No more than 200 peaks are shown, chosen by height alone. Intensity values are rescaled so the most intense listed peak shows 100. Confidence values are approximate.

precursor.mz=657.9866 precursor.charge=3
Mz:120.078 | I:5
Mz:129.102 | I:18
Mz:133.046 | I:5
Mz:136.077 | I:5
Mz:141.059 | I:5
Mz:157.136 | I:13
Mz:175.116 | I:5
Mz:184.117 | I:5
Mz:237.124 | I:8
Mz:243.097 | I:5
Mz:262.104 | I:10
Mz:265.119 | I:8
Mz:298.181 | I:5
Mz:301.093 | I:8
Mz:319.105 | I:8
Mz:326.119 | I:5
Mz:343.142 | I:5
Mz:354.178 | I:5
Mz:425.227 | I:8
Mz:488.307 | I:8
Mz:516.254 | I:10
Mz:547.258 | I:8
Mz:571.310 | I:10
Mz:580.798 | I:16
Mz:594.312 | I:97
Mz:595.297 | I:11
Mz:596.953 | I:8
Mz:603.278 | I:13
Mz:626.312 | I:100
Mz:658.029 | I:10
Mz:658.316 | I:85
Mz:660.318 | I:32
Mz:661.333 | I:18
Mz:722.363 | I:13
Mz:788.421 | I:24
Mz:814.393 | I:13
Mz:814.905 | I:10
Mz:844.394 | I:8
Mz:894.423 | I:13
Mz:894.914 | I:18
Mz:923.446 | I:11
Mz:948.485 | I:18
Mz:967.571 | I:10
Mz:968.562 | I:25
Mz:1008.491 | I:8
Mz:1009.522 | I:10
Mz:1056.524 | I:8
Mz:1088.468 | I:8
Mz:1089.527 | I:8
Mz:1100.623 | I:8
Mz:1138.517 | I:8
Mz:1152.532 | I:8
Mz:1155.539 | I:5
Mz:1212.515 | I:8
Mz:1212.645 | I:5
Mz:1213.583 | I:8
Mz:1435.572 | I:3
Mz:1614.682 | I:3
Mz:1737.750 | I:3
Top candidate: ALC(+57.02)TGEKGFGYKGSGFHR
Conf.: 90%
Not ruled out: nothing close
Modifications: carbamidomethylation on C3 | Precursor mass error: -2.1 ppm | Share of listed intensity explained: 17% | Observed mass: 1970.938 Da | Stretches of unproven order: A1-L2, T4-G8, G10-Y11, G13-S14, G15-H17
Peak labels:
m/z 175.116: y1
m/z 516.254: y4
m/z 660.318: y6
m/z 788.421: y7
m/z 1008.491: y9
m/z 1155.539: y10
m/z 814.393: y15^2
m/z 894.423: y16^2
m/z 1138.517: y10-NH3
m/z 157.136: a2
m/z 120.078: F immonium
m/z 136.077: Y immonium

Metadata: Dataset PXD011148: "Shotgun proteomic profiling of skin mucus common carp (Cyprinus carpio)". The material is from Cyprinus carpio. Conditions of this sample: material: skin mucus; treatment: non-exposed control; group: non-exposed control. Enzyme used for proteolysis: trypsin. The experiment used TripleTOF 5600 as its mass spectrometer.